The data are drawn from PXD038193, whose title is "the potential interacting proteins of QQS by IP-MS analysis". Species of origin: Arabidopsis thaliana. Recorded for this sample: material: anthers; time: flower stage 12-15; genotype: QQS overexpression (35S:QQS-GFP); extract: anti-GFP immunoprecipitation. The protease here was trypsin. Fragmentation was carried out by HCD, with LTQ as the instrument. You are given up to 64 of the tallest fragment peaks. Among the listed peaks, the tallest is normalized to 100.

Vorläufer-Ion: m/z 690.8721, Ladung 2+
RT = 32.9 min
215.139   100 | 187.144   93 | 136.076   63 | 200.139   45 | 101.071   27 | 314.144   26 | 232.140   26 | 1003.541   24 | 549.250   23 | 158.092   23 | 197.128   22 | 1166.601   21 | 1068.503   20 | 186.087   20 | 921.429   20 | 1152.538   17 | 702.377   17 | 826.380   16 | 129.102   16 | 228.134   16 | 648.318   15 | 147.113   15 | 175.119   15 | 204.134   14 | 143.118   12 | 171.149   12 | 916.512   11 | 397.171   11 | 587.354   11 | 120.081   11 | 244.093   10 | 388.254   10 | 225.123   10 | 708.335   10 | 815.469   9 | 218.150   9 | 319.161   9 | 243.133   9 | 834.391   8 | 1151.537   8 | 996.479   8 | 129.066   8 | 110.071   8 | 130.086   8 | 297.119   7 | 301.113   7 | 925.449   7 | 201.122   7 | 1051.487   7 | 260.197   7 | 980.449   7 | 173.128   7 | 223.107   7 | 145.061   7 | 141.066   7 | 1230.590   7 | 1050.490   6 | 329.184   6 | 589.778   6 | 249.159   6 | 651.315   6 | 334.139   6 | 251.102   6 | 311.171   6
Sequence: TLYSTLDAQGIAK
How sure: secure, 99%
Mods: none; Formula: C61H101N15O21; Error: +0.0 ppm; Backbone bonds with an ion: 9 of 12
Interpreted peaks: imm. Q 101.07, y1-H2O 129.10, y1-NH3 130.09, imm. Y 136.08, y1 147.11, QG-CO internal 158.09, QG internal 186.09, a2 187.14, b2-H2O 197.13, y2-H2O 200.14, y2-NH3 201.12, b2 215.14, y2 218.15, YS-CO internal 223.11, YS internal 251.10, y4 388.25, y6 587.35, y7 702.38, y8 815.47, y9 916.51, y10 1003.54, y11 1166.60
Further peaks fit a co-eluting peptide: EINGAGINASFAVHQDVDGR (3+), giving y1 175.12, y2 232.14, b2 243.13, y7 826.38, y8 925.45, y9 996.48, y11 1230.59